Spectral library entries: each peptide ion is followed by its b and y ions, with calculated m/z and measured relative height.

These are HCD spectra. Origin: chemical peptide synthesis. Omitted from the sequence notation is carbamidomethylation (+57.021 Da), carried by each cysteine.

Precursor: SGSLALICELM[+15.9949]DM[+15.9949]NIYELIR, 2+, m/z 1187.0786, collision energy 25
m=175.119 h=500 = y1
m=232.093 h=80 = b3
m=288.203 h=290 = y2
m=345.177 h=80 = b4
m=401.287 h=420 = y3
m=416.214 h=600 = b5
m=529.298 h=1000 = b6
m=530.330 h=500 = y4
m=642.382 h=430 = b7
m=693.393 h=810 = y5
m=721.855 h=20 = y11 2+
m=802.413 h=100 = b8
m=806.477 h=130 = y6
m=866.391 h=90 = y13 2+
m=920.520 h=190 = y7
m=922.933 h=80 = y14 2+
m=931.455 h=160 = b9
m=979.475 h=70 = y15 2+
m=1014.994 h=50 = y16 2+
m=1044.539 h=130 = b10
m=1067.555 h=170 = y8
m=1071.536 h=20 = y17 2+
m=1182.582 h=390 = y9
m=1191.575 h=80 = b11
m=1329.618 h=440 = y10
m=1442.702 h=310 = y11
m=1453.637 h=20 = b13
m=1567.680 h=40 = b14
m=1571.744 h=240 = y12
m=1680.764 h=90 = b15
m=1731.775 h=780 = y13
m=1844.859 h=270 = y14
m=1957.943 h=70 = y15

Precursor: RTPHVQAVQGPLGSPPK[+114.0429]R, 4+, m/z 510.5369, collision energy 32
m=175.119 h=30 = y1
m=246.638 h=10 = b4 2+
m=257.658 h=20 = y3 2+
m=258.156 h=20 = b2
m=306.185 h=320 = y4 2+
m=339.858 h=50 = b9 3+
m=349.701 h=20 = y5 2+
m=358.865 h=60 = b10 3+
m=360.201 h=120 = b6 2+
m=391.216 h=20 = b11 3+
m=395.720 h=280 = b7 2+
m=445.254 h=160 = b8 2+
m=483.280 h=10 = y8 2+
m=492.268 h=70 = b4
m=509.283 h=150 = b9 2+
m=514.310 h=260 = y3
m=537.794 h=1000 = b10 2+
m=586.320 h=30 = b11 2+
m=591.336 h=50 = b5
m=611.362 h=480 = y4
m=642.862 h=40 = b12 2+
m=671.373 h=30 = b13 2+
m=698.394 h=100 = y5
m=719.395 h=30 = b6
m=755.416 h=370 = y6
m=790.432 h=30 = b7
m=868.500 h=70 = y7
m=889.500 h=70 = b8
m=1017.559 h=40 = b9
m=1074.580 h=50 = b10

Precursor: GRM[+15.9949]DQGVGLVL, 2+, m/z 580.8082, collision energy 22
m=132.102 h=50 = y1
m=231.170 h=360 = y2
m=344.254 h=20 = y3
m=401.276 h=50 = y4
m=409.185 h=50 = b8 2+
m=465.727 h=790 = b9 2+
m=476.192 h=20 = b4
m=515.261 h=1000 = b10 2+
m=552.298 h=20 = y10 2+
m=557.366 h=10 = y6
m=604.251 h=40 = b5
m=661.272 h=20 = b6
m=760.341 h=200 = b7
m=817.362 h=130 = b8
m=930.446 h=840 = b9
m=1029.515 h=90 = b10

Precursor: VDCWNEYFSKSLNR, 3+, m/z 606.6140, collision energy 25
m=175.119 h=30 = y1
m=215.103 h=410 = b2
m=289.162 h=30 = y2
m=309.190 h=20 = y5 2+
m=352.706 h=60 = y6 2+
m=375.133 h=250 = b3
m=402.246 h=30 = y3
m=426.240 h=100 = y7 2+
m=489.278 h=150 = y4
m=507.772 h=150 = y8 2+
m=561.213 h=20 = b4
m=572.293 h=130 = y9 2+
m=617.373 h=40 = y5
m=629.315 h=650 = y10 2+
m=704.405 h=100 = y6
m=722.354 h=740 = y11 2+
m=802.370 h=1000 = y12 2+
m=804.298 h=10 = b6
m=851.473 h=80 = y7
m=859.883 h=960 = y13 2+
m=1014.537 h=50 = y8
m=1143.579 h=20 = y9
m=1257.622 h=30 = y10

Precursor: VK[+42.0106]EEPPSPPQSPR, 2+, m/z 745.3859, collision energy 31
m=270.181 h=370 = b2
m=272.172 h=30 = y2
m=341.188 h=40 = y6 2+
m=359.204 h=40 = y3
m=399.224 h=220 = b3
m=433.230 h=50 = y8 2+
m=481.756 h=460 = y9 2+
m=528.266 h=130 = b4
m=584.315 h=30 = y5
m=681.368 h=270 = y6
m=768.400 h=30 = y7
m=809.404 h=40 = b7
m=865.453 h=170 = y8
m=962.505 h=1000 = y9
m=1091.548 h=160 = y10
m=1220.591 h=280 = y11

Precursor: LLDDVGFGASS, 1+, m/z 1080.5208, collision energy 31
m=193.082 h=160 = y2
m=227.175 h=450 = b2
m=264.119 h=60 = y3
m=321.140 h=110 = y4
m=342.202 h=350 = b3
m=457.229 h=1000 = b4
m=468.209 h=220 = y5
m=525.230 h=310 = y6
m=556.298 h=200 = b5
m=613.319 h=230 = b6
m=624.299 h=130 = y7
m=760.388 h=140 = b7
m=817.409 h=130 = b8
m=888.446 h=90 = b9
m=975.478 h=40 = b10

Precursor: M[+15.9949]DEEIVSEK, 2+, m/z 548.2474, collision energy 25
m=147.113 h=180 = y1
m=263.070 h=610 = b2
m=276.155 h=120 = y2
m=363.187 h=1000 = y3
m=392.112 h=330 = b3
m=417.216 h=20 = y7 2+
m=462.256 h=730 = y4
m=521.155 h=330 = b4
m=575.340 h=440 = y5
m=634.239 h=210 = b5
m=704.383 h=570 = y6
m=733.307 h=130 = b6
m=820.339 h=20 = b7
m=833.425 h=560 = y7
m=948.452 h=290 = y8

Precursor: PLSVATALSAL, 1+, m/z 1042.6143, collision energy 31
m=211.144 h=406 = b2
m=298.176 h=1000 = b3
m=397.245 h=750 = b4
m=468.282 h=984 = b5
m=569.329 h=719 = b6
m=640.366 h=844 = b7
m=753.451 h=422 = b8
m=840.483 h=281 = b9

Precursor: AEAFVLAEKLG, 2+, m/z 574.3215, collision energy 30
m=189.123 h=110 = y2
m=201.087 h=1000 = b2
m=272.124 h=800 = b3
m=317.218 h=290 = y3
m=365.229 h=10 = y7 2+
m=419.193 h=250 = b4
m=446.261 h=180 = y4
m=517.298 h=370 = y5
m=518.261 h=120 = b5
m=630.382 h=600 = y6
m=702.382 h=40 = b7
m=729.451 h=330 = y7
m=831.425 h=50 = b8
m=876.519 h=160 = y8
m=947.556 h=190 = y9
m=959.520 h=10 = b9

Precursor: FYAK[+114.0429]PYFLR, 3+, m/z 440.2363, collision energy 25
m=175.119 h=90 = y1
m=288.203 h=160 = y2
m=311.139 h=230 = b2
m=312.661 h=130 = b4 2+
m=348.197 h=390 = y5 2+
m=382.176 h=100 = b3
m=435.271 h=470 = y3
m=469.266 h=110 = y6 2+
m=504.785 h=30 = y7 2+
m=598.335 h=340 = y4
m=624.314 h=150 = b4
m=695.388 h=1000 = y5

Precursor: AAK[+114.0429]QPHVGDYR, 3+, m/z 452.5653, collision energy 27
m=143.081 h=230 = b2
m=175.119 h=30 = y1
m=305.153 h=10 = y5 2+
m=338.182 h=1000 = y2
m=373.683 h=120 = y6 2+
m=374.198 h=100 = b6 2+
m=385.219 h=170 = b3
m=422.209 h=290 = y7 2+
m=423.733 h=20 = b7 2+
m=452.243 h=10 = b8 2+
m=486.238 h=110 = y8 2+
m=509.757 h=110 = b9 2+
m=510.231 h=290 = y4
m=513.278 h=30 = b4
m=607.307 h=700 = y9 2+
m=609.299 h=270 = y5
m=642.826 h=270 = y10 2+
m=746.358 h=60 = y6
m=843.411 h=500 = y7
m=971.469 h=30 = y8

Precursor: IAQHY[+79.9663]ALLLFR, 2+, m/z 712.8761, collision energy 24
m=175.119 h=300 = y1
m=185.128 h=50 = b2
m=313.187 h=130 = b3
m=322.187 h=310 = y2
m=435.271 h=630 = y3
m=450.246 h=290 = b4
m=548.355 h=230 = y4
m=556.786 h=1000 = y8 2+
m=620.816 h=350 = y9 2+
m=661.440 h=50 = y5
m=693.276 h=150 = b5
m=732.477 h=270 = y6
m=764.313 h=130 = b6
m=877.397 h=250 = b7
m=975.506 h=560 = y7
m=990.481 h=520 = b8
m=1103.565 h=350 = b9
m=1112.565 h=500 = y8
m=1250.633 h=130 = b10